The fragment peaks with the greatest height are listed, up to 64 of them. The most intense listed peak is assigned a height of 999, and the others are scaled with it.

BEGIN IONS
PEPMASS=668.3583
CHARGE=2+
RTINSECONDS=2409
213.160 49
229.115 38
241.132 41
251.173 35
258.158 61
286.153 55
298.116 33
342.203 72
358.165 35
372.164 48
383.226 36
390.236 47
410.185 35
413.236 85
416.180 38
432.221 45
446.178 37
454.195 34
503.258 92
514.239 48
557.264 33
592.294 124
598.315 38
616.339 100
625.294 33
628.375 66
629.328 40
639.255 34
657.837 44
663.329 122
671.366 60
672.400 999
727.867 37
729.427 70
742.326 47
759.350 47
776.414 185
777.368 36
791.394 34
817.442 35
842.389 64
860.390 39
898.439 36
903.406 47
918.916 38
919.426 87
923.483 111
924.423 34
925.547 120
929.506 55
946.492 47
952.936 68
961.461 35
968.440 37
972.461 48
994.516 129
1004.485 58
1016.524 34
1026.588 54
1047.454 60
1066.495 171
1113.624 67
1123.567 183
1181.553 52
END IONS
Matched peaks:
390.236 → y4
592.294 → y6 +SD
663.329 → y7 +A
776.414 → y8 +L
923.483 → y9 +F
994.516 → y10 +A
1123.567 → y11 +E
213.160 → b2 +VI
342.203 → b3 +E
413.236 → b4 +A
946.492 → b9
What it could be:
  VIEAFLASDAATK (99%)
Modified residues: none | Chemical formula: C60H98N14O20 | Monoisotopic mass: 1334.7082 Da | Precursor error: -4.6 ppm | Matched intensity: 24% | Cleavages seen: 7 of 12 | Measured neutral mass: 1334.702 Da | Residues the ladder does not order: V1-I2, S8-D9, A10-K13

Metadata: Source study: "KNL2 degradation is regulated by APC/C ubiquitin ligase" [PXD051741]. Organism of origin: Arabidopsis thaliana. Recorded for this sample: extract: IgG bead affinity purification, in-gel tryptic digest. The digesting enzyme was trypsin. Which instrument? maXis.